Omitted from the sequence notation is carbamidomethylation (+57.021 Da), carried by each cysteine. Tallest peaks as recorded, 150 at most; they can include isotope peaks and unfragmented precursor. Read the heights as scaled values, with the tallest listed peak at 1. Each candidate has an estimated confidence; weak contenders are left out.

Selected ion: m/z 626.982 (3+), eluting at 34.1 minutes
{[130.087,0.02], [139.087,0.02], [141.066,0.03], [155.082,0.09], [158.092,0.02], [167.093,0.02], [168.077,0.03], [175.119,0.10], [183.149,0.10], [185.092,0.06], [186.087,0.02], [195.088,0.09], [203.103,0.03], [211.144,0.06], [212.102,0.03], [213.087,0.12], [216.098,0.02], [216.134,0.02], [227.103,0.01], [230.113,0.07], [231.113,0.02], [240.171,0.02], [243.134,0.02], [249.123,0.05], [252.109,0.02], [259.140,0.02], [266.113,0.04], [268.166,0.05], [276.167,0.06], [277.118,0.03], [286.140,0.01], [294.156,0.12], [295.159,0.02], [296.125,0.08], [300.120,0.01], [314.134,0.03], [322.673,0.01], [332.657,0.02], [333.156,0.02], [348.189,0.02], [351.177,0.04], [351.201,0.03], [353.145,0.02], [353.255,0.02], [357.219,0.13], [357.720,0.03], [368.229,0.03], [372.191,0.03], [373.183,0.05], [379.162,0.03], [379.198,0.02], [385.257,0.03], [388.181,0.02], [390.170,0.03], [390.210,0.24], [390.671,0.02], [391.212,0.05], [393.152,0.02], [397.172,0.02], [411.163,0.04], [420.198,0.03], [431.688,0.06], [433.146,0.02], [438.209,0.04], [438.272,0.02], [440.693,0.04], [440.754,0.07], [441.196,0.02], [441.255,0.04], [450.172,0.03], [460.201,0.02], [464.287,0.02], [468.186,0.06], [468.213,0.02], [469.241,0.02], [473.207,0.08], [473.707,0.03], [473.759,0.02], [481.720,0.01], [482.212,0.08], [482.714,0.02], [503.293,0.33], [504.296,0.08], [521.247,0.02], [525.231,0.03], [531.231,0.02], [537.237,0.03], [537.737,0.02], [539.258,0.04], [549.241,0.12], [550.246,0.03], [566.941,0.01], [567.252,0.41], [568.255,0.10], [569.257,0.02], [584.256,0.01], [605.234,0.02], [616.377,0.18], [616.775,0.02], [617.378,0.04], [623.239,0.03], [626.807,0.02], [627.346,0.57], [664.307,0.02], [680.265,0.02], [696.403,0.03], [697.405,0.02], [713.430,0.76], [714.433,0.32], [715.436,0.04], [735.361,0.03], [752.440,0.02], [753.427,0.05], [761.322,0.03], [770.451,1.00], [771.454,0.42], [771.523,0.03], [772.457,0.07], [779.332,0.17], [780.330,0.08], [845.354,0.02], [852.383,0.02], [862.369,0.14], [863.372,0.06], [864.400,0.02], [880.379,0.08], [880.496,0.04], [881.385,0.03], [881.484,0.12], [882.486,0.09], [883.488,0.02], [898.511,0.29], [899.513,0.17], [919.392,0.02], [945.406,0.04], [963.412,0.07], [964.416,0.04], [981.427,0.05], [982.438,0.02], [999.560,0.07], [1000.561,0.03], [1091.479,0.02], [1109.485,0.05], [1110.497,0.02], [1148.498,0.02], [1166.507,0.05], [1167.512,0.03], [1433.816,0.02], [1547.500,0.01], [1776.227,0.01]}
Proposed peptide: VGHGSEPDTTQGPLINTR
Probability correct: 99%
Theoretical neutral mass: 1877.9232 Da
Backbone bonds with an ion: 15 of 17
Precursor neutral mass: 1877.924 Da
Order not shown by the fragments: V1-H3
Peak assignments: 139.087 [b2-H2O]; 155.082 [internal GP]; 158.092 [y1-NH3]; 167.093 [internal GH-CO]; 175.119 [y1]; 183.149 [internal PL-CO]; 185.092 [internal PD-CO]; 186.087 [internal QG]; 195.088 [internal GH]; 203.103 [internal TT]; 211.144 [internal PL]; 212.102 [internal TQ-H2O]; 213.087 [internal PD]; 216.098 [internal NT]; 227.103 [internal EP]; 230.113 [internal TQ]; 252.109 [internal GHG]; 259.140 [y2-NH3]; 268.166 [internal GPL]; 276.167 [y2]; 294.156 [b3]; 295.159 [b3 isotope]; 296.125 [internal SEP-H2O]; 314.134 [internal SEP]; 332.657 [b7++]; 351.177 [b4]; 357.219 [y6++]; 357.720 [y6++ isotope]; 373.183 [y3-NH3]; 388.181 [internal TTQG]; 390.170 [b8++]; 390.210 [y3]; 390.671 [b8++ isotope]; 391.212 [y3 isotope]; 411.163 [internal HGSE]; 420.198 [b5-H2O]; 431.688 [b9-H2O++]; 438.209 [b5]; 438.272 [internal PLIN]; 440.693 [b9++]; 440.754 [y8-H2O++]; 441.196 [b9++ isotope]; 441.255 [y8-H2O++ isotope]; 482.212 [b10-H2O++]; 482.714 [b10-H2O++ isotope]; 503.293 [y4]; 504.296 [y4 isotope]; 539.258 [a6]; 549.241 [b6-H2O]; 550.246 [b6-H2O isotope]; 567.252 [b6]; 568.255 [b6 isotope]; 569.257 [b6 2nd isotope]; 616.377 [y5]; 617.378 [y5 isotope]; 664.307 [b7]; 696.403 [y6-NH3]; 697.405 [y6-NH3 isotope]; 713.430 [y6]; 714.433 [y6 isotope]; 715.436 [y6 2nd isotope]; 752.440 [y7-H2O]; 753.427 [y7-NH3]; 761.322 [b8-H2O]; 770.451 [y7]; 771.454 [y7 isotope]; 772.457 [y7 2nd isotope]; 779.332 [b8]; 780.330 [b8 isotope]; 852.383 [a9]; 862.369 [b9-H2O]; 863.372 [b9-H2O isotope]; 880.379 [b9]; 880.496 [y8-H2O]; 881.385 [b9 isotope]; 881.484 [y8-NH3]; 882.486 [y8-NH3 isotope]; 883.488 [y8-NH3 2nd isotope]; 898.511 [y8]; 899.513 [y8 isotope]; 963.412 [b10-H2O]; 964.416 [b10-H2O isotope]; 981.427 [b10]; 982.438 [b10 isotope]; 999.560 [y9]; 1000.561 [y9 isotope]; 1091.479 [b11-H2O]; 1109.485 [b11]; 1110.497 [b11 isotope]; 1148.498 [b12-H2O]; 1166.507 [b12]; 1167.512 [b12 isotope]

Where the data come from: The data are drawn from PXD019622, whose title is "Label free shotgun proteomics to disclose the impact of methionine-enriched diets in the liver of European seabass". Organism: Dicentrarchus labrax. Experimental condition: material: liver; time: 85 days of feeding. Digested with trypsin. Note that the instrument was Q Exactive.